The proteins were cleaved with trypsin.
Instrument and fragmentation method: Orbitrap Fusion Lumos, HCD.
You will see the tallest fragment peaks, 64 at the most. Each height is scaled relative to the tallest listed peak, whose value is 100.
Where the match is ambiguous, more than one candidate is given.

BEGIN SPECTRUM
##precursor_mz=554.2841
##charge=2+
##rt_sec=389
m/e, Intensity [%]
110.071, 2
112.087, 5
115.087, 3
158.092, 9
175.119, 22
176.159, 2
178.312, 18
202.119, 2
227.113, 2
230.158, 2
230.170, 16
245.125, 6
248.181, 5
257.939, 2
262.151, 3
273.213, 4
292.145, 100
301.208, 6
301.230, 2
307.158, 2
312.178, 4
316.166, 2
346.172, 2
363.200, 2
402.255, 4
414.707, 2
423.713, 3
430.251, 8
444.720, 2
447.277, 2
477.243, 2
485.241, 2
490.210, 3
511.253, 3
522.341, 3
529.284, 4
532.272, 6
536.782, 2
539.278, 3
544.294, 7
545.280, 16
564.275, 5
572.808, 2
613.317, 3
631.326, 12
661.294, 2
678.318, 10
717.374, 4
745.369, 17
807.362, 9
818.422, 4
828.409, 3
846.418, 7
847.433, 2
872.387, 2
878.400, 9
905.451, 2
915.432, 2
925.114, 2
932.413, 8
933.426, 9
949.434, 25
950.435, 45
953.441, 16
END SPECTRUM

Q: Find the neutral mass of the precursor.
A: In daltons, 1106.554, from (m/z − 1.00728) × 2.

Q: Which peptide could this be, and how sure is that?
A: [TMT6plex]-AENSNTSR, near certain

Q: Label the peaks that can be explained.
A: 175.119 is y1, 745.369 is b5, 230.170 is cleaved tag, 545.280 is parent-H2O++, 631.326 is b4, 678.318 is y6, 807.362 is y7, 158.092 is y1-NH3, 430.251 is b2, 544.294 is b3, 846.418 is b6, 301.208 is b1, 245.125 is y2-NH3, 112.087 is imm. R-NH3, 564.275 is y5, 273.213 is a1, 818.422 is a6, 402.255 is a2, 717.374 is a5, 262.151 is y2, 613.317 is b4-H2O, 828.409 is b6-H2O, 477.243 is y4, 346.172 is y3-NH3, 915.432 is b7-H2O, 661.294 is y6-NH3, 363.200 is y3

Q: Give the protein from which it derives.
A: Asparagine--tRNA ligase, chloroplastic/mitochondrial (SYNO, O48593), residues 335 to 342 (other genes whose proteins hold it: 5).